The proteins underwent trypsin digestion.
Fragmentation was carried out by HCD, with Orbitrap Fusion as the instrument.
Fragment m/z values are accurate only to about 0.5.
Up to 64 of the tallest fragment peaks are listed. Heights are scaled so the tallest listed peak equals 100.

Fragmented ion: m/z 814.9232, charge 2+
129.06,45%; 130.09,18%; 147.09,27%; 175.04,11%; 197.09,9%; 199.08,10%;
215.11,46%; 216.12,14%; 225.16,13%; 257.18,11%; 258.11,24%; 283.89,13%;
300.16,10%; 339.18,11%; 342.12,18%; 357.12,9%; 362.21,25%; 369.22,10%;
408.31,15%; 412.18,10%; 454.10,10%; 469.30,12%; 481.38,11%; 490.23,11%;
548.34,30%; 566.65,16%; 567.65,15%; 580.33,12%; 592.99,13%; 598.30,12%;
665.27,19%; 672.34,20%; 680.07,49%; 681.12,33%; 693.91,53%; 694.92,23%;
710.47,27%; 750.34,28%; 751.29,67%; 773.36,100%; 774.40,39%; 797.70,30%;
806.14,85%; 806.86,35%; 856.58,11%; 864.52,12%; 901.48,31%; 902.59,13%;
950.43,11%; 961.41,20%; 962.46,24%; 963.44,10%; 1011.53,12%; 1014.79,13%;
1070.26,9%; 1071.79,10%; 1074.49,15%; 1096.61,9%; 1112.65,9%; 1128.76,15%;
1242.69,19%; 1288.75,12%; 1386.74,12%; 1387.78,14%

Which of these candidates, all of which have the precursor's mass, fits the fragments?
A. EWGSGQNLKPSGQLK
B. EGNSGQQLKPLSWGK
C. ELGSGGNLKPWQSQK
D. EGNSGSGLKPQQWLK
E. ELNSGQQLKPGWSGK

Answer: C

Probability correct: 99%
Fragment annotation: y1-18 at 129.06, y1 at 147.09, a2 at 215.11, b2-18 at 225.16, y2-18 at 257.18, y2-17 at 258.11, b3 at 300.16, y3 at 362.21, b4-18 at 369.22, y4 at 490.23, b7-17 at 598.30, y12^2 at 665.27, y13^2 at 693.91, y14^2 at 750.34, y6 at 773.36, y6 iso1 at 774.40, p-18^2 at 806.14, p-17^2 at 806.86, b9 at 856.58, y7 at 901.48, y7 iso1 at 902.59, y9 at 1128.76, y11 at 1242.69, y13 at 1386.74